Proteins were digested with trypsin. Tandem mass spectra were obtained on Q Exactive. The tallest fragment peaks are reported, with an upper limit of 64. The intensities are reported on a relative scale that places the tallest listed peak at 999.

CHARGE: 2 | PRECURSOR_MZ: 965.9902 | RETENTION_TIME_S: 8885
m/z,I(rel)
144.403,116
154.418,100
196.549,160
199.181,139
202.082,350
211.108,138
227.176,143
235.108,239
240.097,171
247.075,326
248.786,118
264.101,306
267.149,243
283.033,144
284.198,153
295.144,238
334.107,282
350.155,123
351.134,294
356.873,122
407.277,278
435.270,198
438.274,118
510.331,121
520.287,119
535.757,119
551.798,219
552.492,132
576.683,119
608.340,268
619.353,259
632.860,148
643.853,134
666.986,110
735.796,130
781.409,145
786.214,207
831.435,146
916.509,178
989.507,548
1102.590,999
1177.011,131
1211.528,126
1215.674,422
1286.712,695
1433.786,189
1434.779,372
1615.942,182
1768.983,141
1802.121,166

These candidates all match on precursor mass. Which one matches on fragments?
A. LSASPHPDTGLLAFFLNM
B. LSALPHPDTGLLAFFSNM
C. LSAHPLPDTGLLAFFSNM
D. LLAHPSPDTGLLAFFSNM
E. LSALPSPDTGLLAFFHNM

Which one? D, LLAHPSPDTGLLAFFSNM. Number of matched b and y ions: 1 for A, 12 for B, 12 for C, 14 for D and 2 for E.

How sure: 99%
Identified fragments:
264.101: y2
351.134: y3
227.176: b2
435.270: b4
619.353: b6
831.435: b8
989.507: b10
1102.590: b11
551.798: b11^2
1215.674: b12
608.340: b12^2
1286.712: b13
643.853: b13^2
1433.786: b14
247.075: y2-NH3
334.107: y3-NH3
199.181: a2
407.277: a4
202.082: int SN
235.108: int FS
267.149: int FF-CO
284.198: int GLL
295.144: int FF